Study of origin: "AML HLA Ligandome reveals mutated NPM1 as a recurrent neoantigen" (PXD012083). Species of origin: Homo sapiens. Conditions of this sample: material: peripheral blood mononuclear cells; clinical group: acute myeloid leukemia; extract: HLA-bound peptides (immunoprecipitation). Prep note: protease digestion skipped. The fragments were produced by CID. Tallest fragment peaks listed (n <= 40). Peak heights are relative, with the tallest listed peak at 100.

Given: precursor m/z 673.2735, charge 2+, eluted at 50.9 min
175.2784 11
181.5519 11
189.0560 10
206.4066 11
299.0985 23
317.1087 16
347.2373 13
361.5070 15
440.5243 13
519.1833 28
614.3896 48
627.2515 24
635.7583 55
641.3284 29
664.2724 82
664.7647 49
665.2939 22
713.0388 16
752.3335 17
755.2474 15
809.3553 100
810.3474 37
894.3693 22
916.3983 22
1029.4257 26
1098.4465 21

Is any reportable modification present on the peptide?
No reportable modification.

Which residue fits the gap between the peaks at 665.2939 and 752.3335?
Measured gap 87.0396 versus residue mass 87.0320: a match to serine (S).

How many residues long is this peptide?
The peptide is 15 residues long.

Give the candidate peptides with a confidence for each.
GGSDGYGSGRGFGDG
How sure: confident, 99%

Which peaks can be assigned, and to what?
299.10	b4-H2O
317.11	b4
519.18	b6-H2O
627.25	b14-NH3^2+
635.76	b14^2+
664.27	precursor-H2O^2+
664.76	precursor-NH3^2+
665.29	y7
752.33	y8
809.36	y9
894.37	b10
1029.43	y11
1098.45	b12

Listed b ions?
b4, b10, b12 and b14.

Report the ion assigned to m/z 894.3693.
Assignment for m/z 894.3693: b10, i.e. the first 10 residues (GGSDGYGSGR), charge 1+.

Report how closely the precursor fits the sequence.
The calculated m/z equals 673.2738; accordingly, the error equals -0.5 ppm.

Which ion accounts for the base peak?
The peak at m/z 809.3553 belongs to y9, i.e. the last 9 residues (GSGRGFGDG), charge 1+.